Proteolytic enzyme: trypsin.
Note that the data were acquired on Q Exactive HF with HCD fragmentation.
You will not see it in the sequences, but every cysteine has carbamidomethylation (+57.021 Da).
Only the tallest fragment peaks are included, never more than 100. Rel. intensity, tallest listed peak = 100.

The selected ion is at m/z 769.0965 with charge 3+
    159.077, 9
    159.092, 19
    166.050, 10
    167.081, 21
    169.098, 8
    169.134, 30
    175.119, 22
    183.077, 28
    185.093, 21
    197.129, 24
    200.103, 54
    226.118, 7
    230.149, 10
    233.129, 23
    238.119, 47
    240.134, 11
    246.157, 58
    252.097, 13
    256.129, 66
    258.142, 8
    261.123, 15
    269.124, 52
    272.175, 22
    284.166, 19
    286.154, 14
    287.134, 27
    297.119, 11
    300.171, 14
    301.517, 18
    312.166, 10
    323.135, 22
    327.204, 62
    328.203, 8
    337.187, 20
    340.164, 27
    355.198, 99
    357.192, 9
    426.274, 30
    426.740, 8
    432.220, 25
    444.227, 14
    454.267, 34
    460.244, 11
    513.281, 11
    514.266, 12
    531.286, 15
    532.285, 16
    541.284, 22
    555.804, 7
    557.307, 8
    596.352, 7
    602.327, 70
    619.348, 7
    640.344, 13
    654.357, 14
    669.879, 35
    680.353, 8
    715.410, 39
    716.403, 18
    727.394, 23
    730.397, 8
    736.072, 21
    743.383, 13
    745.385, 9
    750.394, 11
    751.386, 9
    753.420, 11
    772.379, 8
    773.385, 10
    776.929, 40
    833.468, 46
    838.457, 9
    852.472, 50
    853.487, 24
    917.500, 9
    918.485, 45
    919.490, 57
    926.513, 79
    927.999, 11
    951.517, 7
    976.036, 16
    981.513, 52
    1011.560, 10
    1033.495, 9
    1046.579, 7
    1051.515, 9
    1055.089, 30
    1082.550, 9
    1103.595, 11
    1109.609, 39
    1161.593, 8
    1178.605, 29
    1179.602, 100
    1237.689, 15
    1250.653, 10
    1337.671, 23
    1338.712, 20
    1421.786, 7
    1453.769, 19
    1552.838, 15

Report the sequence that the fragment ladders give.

The neutral mass calculated from the precursor m/z 769.0965 and charge 3+ is 2304.268 Da.

y series, read from the C-terminus, starting from water plus a proton (19.018):
y1 175.119: +156.101 = R
y2 246.157: +71.038 = A
y ion 432.220: +186.063 = a gap that may be W, or A + D, or E + G (this step gives no order)
y ion 531.286: +99.066 = V
y ion 602.327: +71.041 = A
y ion 715.410: +113.083 = L/I
y ion 852.472: +137.062 = H
y ion 981.513: +129.041 = E
y ion 1109.609: +128.096 = K
y ion 1237.689: +128.080 = K
y ion 1453.769: +216.080 = a gap that may be D + T, or E + S (this step gives no order)
y ion 1552.838: +99.069 = V
Last y ion to MH+: 752.44 = residues not identified by this step

The b ions, taken from the N-terminus, build up from a proton (1.007):
b2 197.129: +196.122 = a gap that may be P + V (this step gives no order)
b3 284.166: +87.037 = S
b4 355.198: +71.032 = A
b5 454.267: +99.069 = V
b6 640.344: +186.077 = W
b7 753.420: +113.076 = L/I

Together the steps give [gap 196.122]SAVWLV[gap 216.080]KKEHLAV[gap 186.063]AR, with each open stretch written as its mass. L is written for L/I.

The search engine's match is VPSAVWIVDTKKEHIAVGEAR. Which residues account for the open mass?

- VP: calculated 196.121, observed 196.122
- DT: calculated 216.075, observed 216.080
- GE: calculated 186.064, observed 186.063
Calculated mass 2304.259 Da; observed 2304.268 Da.

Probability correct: 99%
Peak annotations: 175.119 = y1 +R, 246.157 = y2 +A, 432.220 = y4 +GE, 531.286 = y5 +V, 602.327 = y6 +A, 715.410 = y7 +I, 852.472 = y8 +H, 426.740 = y8++, 981.513 = y9 +E, 1109.609 = y10 +K, 1237.689 = y11 +K, 619.348 = y11++, 669.879 = y12++ +T, 1453.769 = y13 +D, 1552.838 = y14 +V, 776.929 = y14++, 833.468 = y15++ +I, 926.513 = y16++ +W, 976.036 = y17++ +V, 1011.560 = y18++ +A, 1055.089 = y19++ +S, 1103.595 = y20++ +P, 736.072 = y20+++, 197.129 = b2 +VP, 284.166 = b3 +S, 355.198 = b4 +A, 454.267 = b5 +V, 640.344 = b6 +W, 753.420 = b7 +I, 727.394 = b13++, 357.192 = y3-H2O, 513.281 = y5-H2O, 514.266 = y5-NH3, 917.500 = y16-H2O++, 1046.579 = y19-NH3++, 337.187 = b4-H2O, 169.134 = a2, 327.204 = a4, 426.274 = a5, 159.077 = internal SA, 167.081 = internal PS-H2O, 185.093 = internal PS, 230.149 = internal TK, 238.119 = internal PSA-H2O, 256.129 = internal PSA, 272.175 = internal WI-CO, 286.154 = internal VW, 300.171 = internal WI, 444.227 = internal SAVW, 654.357 = internal PSAVWI, 159.092 = imm W